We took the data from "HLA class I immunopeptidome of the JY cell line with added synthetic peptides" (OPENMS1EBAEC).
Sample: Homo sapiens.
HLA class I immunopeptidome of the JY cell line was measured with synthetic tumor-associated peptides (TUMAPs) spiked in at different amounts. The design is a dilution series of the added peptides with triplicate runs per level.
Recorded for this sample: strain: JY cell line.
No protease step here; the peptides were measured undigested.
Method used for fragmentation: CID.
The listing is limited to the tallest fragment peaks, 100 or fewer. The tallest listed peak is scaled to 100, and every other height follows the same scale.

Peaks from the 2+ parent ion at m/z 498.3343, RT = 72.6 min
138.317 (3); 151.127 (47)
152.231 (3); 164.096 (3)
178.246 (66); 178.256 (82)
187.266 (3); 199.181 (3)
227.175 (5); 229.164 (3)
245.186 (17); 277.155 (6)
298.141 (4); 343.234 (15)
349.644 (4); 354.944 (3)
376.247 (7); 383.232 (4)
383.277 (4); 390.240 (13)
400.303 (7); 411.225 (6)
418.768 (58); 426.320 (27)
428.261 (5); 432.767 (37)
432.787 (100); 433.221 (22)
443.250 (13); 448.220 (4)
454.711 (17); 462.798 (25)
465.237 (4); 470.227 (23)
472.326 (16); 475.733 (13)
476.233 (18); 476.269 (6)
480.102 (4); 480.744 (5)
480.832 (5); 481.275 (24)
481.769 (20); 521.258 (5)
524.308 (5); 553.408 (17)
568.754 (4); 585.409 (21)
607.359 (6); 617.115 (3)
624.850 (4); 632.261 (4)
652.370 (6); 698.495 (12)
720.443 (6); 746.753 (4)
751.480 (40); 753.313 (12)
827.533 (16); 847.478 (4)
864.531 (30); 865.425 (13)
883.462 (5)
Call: SPLLLARLL
Confidence: more likely than not, 70%
Runners-up: another sequence or form (less likely, 30%)
Matched peaks:
227.175 y2-H2O
245.186 y2
376.247 b7++
383.277 y3-H2O
432.787 b8++
472.326 y4
585.409 y5
698.495 y6
751.480 b7
Further peaks fit a co-eluting peptide: APELLRALL (2+), giving b3 298.141, b4 411.225, b5 524.308, y7 827.533, b8 864.531